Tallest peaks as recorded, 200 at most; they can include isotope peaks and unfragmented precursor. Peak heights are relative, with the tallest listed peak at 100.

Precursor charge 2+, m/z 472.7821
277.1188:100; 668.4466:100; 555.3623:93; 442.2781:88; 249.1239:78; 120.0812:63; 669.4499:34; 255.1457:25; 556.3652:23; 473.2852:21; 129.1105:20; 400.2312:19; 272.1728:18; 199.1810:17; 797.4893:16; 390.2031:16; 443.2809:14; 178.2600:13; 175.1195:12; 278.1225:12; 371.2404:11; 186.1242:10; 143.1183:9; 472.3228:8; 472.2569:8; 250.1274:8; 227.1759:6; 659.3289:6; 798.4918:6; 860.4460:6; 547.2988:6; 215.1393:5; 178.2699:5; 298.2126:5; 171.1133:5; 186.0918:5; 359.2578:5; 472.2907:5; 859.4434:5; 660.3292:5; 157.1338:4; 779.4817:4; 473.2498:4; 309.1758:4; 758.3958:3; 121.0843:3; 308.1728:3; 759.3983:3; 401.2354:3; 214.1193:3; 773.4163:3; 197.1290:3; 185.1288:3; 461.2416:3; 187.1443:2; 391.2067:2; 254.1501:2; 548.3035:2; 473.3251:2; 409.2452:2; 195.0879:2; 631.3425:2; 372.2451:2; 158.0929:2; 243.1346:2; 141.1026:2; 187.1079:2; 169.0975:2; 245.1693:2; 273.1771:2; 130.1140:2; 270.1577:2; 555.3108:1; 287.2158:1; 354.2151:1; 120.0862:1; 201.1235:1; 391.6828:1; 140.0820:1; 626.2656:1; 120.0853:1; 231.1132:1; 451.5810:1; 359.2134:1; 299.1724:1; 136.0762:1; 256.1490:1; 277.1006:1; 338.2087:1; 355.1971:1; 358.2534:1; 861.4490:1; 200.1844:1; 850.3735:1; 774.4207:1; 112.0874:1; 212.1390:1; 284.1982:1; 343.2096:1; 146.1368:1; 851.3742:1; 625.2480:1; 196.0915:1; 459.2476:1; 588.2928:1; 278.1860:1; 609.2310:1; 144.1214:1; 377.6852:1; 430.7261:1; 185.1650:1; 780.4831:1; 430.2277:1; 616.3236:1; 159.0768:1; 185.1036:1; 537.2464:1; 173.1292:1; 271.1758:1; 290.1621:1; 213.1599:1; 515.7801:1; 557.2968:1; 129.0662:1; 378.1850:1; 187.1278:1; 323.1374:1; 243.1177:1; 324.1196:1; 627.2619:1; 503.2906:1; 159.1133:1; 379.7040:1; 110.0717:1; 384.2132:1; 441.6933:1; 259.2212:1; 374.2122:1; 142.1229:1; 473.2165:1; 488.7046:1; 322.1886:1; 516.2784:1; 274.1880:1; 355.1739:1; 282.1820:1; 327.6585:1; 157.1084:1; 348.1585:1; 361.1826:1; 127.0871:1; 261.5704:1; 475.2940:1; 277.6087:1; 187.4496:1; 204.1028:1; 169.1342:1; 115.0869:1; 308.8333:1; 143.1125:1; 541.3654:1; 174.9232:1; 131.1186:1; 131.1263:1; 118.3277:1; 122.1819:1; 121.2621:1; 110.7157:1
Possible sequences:
1) FEIIAVPR (confidence 0.99)
Modifications: none
Chemical formula: C45H73N11O11
Calculated monoisotopic mass: 943.5491 Da
Matched intensity: 74%
From protein: Probable 2-hydroxyacid dehydrogenase protein (RHE_CH03621, Q2K460)
Location: 24-31
Taxon: Rhizobium etli
Annotated peaks: imm(R-NH3) 112.09, imm(F) 120.08, imm(F) M+1 121.08, y1-H2O 157.11, IA-CO internal 157.13, y1-NH3 158.09, VP-CO internal 169.13, y1 175.12, IA internal 185.13, VP internal 197.13, II-CO internal 199.18, II-CO internal M+1 200.18, EI-CO internal 215.14, II internal 227.18, EI internal 243.13, a2 249.12, a2 M+1 250.13, y2-NH3 255.15, y2-NH3 M+1 256.15, y2 272.17, y2 M+1 273.18, b2 277.12, b2 M+1 278.12, y5^2 278.19, IIA internal 298.21, y3-NH3 354.22, y3 371.24, y3 M+1 372.25, b3 390.20, b3 M+1 391.21, y4 442.28, y4 M+1 443.28, a4 475.29, b4 503.29, y5 555.36, y5 M+1 556.37, y6 668.45, y6 M+1 669.45, y7-H2O 779.48, y7-H2O M+1 780.48, y7 797.49, y7 M+1 798.49
Probable co-eluting peptide: VALTGLTVAEHFR/3 at m/z 471.93, with b2 171.11, b3 284.20, y2 322.19, y3 459.25, y4 588.29, y5 659.33, y6 758.40, y7 859.44

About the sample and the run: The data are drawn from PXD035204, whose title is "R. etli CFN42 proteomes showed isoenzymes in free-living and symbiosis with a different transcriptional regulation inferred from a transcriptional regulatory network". The sample was taken from Rhizobium etli CFN 42. Sample conditions: strain: CFN42; material: free-living cells; setting: free-living culture; time: 6 h growth; medium: minimal medium with ammonium chloride and succinate. Cleavage enzyme: trypsin. Mass spectrometer LTQ, fragmentation HCD.